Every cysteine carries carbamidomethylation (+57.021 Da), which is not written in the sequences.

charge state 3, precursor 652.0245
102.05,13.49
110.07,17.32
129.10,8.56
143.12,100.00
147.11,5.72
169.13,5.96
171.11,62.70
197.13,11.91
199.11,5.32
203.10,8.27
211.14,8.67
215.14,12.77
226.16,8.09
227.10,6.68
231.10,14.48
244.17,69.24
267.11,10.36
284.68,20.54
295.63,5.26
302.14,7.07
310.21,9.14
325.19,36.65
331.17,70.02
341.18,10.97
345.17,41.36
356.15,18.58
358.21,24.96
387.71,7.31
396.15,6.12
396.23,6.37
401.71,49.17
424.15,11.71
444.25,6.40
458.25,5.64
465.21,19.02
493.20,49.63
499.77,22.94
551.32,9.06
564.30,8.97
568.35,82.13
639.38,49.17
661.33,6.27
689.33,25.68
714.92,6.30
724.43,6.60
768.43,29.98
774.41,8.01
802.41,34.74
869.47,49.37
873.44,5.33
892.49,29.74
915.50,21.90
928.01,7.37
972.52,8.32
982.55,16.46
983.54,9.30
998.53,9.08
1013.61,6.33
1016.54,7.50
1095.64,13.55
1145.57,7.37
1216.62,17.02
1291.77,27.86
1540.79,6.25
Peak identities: y_1 147.11, y_2 244.17, y_3 358.21, y_5 568.35, y_5 2+ 284.68, y_6 639.38, y_7 768.43, y_8 869.47, y_9 982.55, y_10 1095.64, y_12 1291.77, y_13 2+ 714.92, b_9 972.52, y_1-H2O 129.10, y_2-H2O 226.16, y_3-NH3 341.18, y_5-NH3 551.32, int. TEA 302.14, int. PVL 310.21, int. PLN 325.19, imm(E) 102.05, imm(H) 110.07
Candidate: AAPE(+14.02)E(+14.02)HPVLLTEAPLNPK
Confidence in the match: highly likely
Chemical formula: C89H144N22O27 | Theoretical neutral mass: 1953.0571 Da | Precursor mass error: -2.8 ppm | Share of listed intensity explained: 40% | Backbone bonds with an ion: 11 of 17 | Taxon: Plasmodium falciparum

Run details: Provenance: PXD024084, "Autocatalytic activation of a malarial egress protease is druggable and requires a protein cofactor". Sample species: Plasmodium falciparum 3D7. Sample details: material: schizonts (in human erythrocytes); extract: anti-HA immunoprecipitate, SDS-PAGE gel band; fraction: gel band G. The digesting enzyme was trypsin. Note that the data were acquired on Orbitrap Fusion Lumos with HCD fragmentation.